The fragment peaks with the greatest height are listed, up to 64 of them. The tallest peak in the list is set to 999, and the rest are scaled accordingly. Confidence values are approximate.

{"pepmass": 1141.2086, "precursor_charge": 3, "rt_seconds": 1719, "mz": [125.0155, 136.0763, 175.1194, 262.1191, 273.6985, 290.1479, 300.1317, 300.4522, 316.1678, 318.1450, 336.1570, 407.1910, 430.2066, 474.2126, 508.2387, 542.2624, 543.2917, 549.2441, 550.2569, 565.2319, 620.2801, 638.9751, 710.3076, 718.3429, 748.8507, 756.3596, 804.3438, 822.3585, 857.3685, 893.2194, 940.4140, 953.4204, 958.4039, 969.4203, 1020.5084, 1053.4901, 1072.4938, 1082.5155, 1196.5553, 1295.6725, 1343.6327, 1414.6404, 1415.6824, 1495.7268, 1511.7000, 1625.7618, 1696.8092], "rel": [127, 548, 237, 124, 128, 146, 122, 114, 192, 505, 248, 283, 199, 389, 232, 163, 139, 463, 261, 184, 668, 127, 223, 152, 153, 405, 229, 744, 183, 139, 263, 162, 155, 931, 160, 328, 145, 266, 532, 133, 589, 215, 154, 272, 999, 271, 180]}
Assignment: ATYATSDFTLLELNNAANPAFNLFWAGW[+31.9898]DR (0.85) or another sequence or form (0.15)
Modified residues: dioxidation on W28 | Precursor error: -0.3 ppm | Matched intensity: 71% | From protein: Protease 1 (P15636) | Protein positions: 312-341 | Measured neutral mass: 3420.604 Da | Residues whose order the peaks leave open: A1-Y3, S6-D7, L10-A16, W25-A26, G27-W28
Explained peaks:
mz,ion
136.08,imm Y
175.12,y1
262.12,int FN
290.15,y2
300.13,int NNA
316.17,int PAF
318.15,b3-H2O
336.16,b3
407.19,b4
430.21,int NPAF
508.24,b5
543.29,int PAFNL
565.23,y4
710.31,b7
756.36,y12++
804.34,y6-H2O
822.36,y6
857.37,b8
940.41,b9-H2O
958.40,b9
969.42,y7
1053.49,b10-H2O
1082.52,y8
1196.56,y9
1343.63,y10
1414.64,y11
1511.70,y12
1625.76,y13
1696.81,y14

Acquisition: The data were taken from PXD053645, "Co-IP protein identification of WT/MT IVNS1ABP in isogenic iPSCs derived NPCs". Sample species: Homo sapiens. Experimental condition: material: iPSC-derived neural progenitor cells; extract: IVNS1ABP antibody co-immunoprecipitation. The protease here was trypsin. The fragmentation method was HCD, and the measurements were made on LTQ Orbitrap Elite.